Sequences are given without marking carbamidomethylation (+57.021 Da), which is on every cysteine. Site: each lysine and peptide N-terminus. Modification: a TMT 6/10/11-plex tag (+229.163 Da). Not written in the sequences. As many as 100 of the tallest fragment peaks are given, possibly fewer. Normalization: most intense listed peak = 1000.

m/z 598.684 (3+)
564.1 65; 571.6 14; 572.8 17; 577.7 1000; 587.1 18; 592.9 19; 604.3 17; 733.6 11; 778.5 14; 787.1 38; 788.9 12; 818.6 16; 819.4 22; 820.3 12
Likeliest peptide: VCDLIM(+15.99)TAIKR [60%] or something unlisted [40%]
Neutral mass: 1793.030 Da
Fragment matches: -

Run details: Sample organism: Homo sapiens. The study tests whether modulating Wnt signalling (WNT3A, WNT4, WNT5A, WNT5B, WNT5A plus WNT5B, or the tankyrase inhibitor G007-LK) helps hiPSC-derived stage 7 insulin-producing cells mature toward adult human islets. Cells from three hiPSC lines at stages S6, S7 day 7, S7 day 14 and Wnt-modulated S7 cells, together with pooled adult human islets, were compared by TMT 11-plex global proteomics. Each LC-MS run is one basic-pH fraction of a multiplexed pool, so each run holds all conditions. The sample: run type: fraction series; material: hiPSC-derived pancreatic endocrine cells and adult pancreatic islets (mixed in TMT pool); extract: basic pH reversed-phase peptide fraction. Enzymatic digestion was performed using trypsin. Fragmentation was carried out by CID, with Orbitrap Fusion as the instrument. Fragments were measured at unit resolution, so match them within 0.5 m/z.